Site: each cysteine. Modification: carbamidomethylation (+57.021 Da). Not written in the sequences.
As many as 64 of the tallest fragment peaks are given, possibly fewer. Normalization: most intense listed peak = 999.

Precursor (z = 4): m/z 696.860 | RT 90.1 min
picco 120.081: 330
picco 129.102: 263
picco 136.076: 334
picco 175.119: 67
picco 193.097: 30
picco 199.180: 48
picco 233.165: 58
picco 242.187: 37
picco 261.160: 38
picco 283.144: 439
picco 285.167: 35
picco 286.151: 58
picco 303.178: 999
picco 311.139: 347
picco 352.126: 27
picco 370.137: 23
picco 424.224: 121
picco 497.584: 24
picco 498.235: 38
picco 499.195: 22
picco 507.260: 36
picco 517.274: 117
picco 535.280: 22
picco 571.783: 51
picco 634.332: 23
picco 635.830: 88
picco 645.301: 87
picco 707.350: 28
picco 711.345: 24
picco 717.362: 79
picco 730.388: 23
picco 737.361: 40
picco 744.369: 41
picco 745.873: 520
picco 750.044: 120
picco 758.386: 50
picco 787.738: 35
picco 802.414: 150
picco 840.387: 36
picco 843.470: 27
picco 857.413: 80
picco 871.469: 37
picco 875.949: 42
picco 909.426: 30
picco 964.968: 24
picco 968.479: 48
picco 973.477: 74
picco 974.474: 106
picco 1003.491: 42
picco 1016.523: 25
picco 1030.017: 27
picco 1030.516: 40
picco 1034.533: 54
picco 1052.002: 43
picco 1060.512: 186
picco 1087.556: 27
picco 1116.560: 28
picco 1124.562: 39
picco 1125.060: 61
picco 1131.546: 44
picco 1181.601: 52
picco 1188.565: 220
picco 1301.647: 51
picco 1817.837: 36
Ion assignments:
y1 +R 175.119
y2 +Q 303.178
y4 +VD 517.274
y7 +PQD 857.413
y8++ +R 507.260
y9++ +E 571.783
y10++ +K 635.830
y11++ +Y 717.362
y12++ +G 745.873
y12+++ 497.584
y13++ +I 802.414
y13+++ 535.280
y14++ +F 875.949
y17++ +D[Dehydrated]GT 1003.491
y18++ +N 1060.512
y18+++ 707.350
y19++ +K 1124.562
y19+++ 750.044
y20+++ +L 787.738
b2 +YF 311.139
b3 +L 424.224
b9 1034.533
b10 +F 1181.601
y2-H2O 285.167
y2-NH3 286.151
y7-NH3 840.387
y12-NH3++ 737.361
y18-NH3++ 1052.002
b9-H2O 1016.523
a2 283.144
FL-CO internal 233.165
LK internal 242.187
FL internal 261.160
ND[Dehydrated]GT internal 370.137
Imm-F 120.081
Imm-Y 136.076
y19++ isotope 1125.060
Candidates, best first: {"YFLLKND[Dehydrated]GTFIGYKERPQDVDQR": "70%", "YFLLKNDGT[Dehydrated]FIGYKERPQDVDQR": "20%"}
Too few site-determining ions to place the modification firmly.
Protein: RAC-alpha serine/threonine-protein kinase (AKT1, P31749)
Taxon: Homo sapiens

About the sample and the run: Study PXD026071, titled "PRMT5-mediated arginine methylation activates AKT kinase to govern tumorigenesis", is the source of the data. The sample was prepared from Homo sapiens. The study asks whether arginine methylation directly regulates AKT kinase activity and identifies PRMT5-mediated symmetric dimethylation of AKT1 at R391. For mass spectrometry, HA-AKT1 was expressed in HEK293T cells, immunoprecipitated, gel-purified and digested to map the methylation site. Experimental condition: strain: HEK293T; material: cells; genotype: HA-AKT1 overexpression; time: 48 h post transfection; extract: HA immunoprecipitation, AKT1 gel band. Cleaved with trypsin. Mass spectrometer: Orbitrap Fusion Lumos. Fragmentation method: HCD.